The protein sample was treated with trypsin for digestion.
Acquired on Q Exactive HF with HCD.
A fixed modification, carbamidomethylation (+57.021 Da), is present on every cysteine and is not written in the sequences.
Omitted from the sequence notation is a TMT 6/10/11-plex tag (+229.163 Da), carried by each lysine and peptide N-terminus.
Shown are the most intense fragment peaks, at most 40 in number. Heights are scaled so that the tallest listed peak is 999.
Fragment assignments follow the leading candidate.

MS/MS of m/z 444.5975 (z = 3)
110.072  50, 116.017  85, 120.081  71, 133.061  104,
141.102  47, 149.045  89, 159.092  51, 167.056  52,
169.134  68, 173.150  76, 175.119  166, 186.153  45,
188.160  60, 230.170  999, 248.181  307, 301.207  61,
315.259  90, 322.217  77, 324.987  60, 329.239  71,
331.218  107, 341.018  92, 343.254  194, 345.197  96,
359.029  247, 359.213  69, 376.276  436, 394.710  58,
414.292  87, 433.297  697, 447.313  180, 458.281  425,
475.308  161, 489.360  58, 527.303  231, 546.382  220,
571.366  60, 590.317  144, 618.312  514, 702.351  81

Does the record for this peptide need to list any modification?
No modification to report.

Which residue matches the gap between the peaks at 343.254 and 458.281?
Observed 115.027, residue mass 115.027, matched to aspartate (D).

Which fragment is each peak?
y1 at 376.276; y2 at 433.297; y3 at 546.382; b1 at 343.254; b2 at 458.281; b3 at 618.312; a1 at 315.259; a3 at 590.317; tag ion at 230.170

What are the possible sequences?
- LDCPALGK 0.99

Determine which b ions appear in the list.
b1, b2 and b3.

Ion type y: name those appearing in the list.
y1, y2 and y3.